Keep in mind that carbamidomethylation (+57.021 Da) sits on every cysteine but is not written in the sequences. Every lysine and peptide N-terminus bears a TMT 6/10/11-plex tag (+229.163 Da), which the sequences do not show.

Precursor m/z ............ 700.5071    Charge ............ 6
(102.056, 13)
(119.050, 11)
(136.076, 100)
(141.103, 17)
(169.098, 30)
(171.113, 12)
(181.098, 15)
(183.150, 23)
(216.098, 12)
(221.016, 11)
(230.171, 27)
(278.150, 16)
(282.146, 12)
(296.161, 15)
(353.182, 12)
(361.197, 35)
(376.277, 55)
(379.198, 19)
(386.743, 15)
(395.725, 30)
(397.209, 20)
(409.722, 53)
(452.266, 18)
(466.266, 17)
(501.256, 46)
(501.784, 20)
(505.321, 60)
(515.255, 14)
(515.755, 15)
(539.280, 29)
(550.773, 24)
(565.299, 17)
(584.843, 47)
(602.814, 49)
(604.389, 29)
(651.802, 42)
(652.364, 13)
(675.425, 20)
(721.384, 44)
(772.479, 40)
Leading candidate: GHDLS[Phospho]PLASDILTNTSGSM[Oxidation]DEGDDYLPPTTPAVEK [strong, 90%]
Modifications: phosphorylation on S5 and oxidation on M19
Matched intensity: 82%
Source protein: Microtubule-associated protein 2 (Map2, P20357)
Protein's organism: Mus musculus
Measured neutral mass: 4196.999 Da
Explained peaks:
  376.277 y1
  505.321 y2
  604.389 y3
  675.425 y4
  772.479 y5
  386.743 y5++
  584.843 y9++
  539.280 b3
  652.364 b4
  515.255 b7++
  550.773 b8++
  651.802 b10++
  721.384 b5-H3PO4
  361.197 b5-H3PO4++
  409.722 b6-H3PO4++
  466.266 b7-H3PO4++
  501.784 b8-H3PO4++
  602.814 b10-H3PO4++
  141.103 internal-PA-CO
  169.098 internal-PA
  171.113 internal-AV
  216.098 internal-TN
  278.150 internal-PPT-H2O
  296.161 internal-PPT
  397.209 internal-PPTT
  565.299 internal-PPTTPA
  102.056 imm E
  136.076 imm Y
  230.171 intact tag
  515.755 b7++ 13C

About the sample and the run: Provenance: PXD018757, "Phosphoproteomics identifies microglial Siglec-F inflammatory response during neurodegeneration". Sample species: Mus musculus. Recorded for this sample: method: TMT labelled, phosphopeptide enrichment, LC-MS/MS. Digestion protease: trypsin. Fragmentation was done with HCD.